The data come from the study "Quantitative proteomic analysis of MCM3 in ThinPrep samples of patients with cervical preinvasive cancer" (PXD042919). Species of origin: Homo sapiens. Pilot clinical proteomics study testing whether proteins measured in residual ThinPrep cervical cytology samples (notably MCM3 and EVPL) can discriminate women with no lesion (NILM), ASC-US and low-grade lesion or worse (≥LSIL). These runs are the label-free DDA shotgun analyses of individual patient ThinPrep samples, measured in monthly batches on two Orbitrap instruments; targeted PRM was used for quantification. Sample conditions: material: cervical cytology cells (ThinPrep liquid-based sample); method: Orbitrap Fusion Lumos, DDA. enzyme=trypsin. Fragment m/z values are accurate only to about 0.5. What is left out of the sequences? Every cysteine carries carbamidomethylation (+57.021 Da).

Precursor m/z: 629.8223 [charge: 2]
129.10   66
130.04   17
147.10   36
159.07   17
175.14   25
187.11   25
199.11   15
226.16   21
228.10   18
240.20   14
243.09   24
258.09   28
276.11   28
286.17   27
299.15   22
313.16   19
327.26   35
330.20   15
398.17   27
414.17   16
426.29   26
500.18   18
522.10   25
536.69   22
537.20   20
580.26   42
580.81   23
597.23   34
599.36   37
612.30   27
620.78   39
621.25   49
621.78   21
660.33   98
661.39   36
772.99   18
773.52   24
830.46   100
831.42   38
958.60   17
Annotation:
- 147.10: y1
- 660.33: y6
- 773.52: y7
- 129.10: b2
- 599.36: b7
- 243.09: a4 or y2-18
- 621.25: precursor-18^2
- 661.39: y6+i
Top hit: AGAANTLSPSQNK [tentative, 60%] or KFMETTMNKK as its M+1 isotope [doubtful, 10%]
More than one peptide fits the precursor and some of the fragments.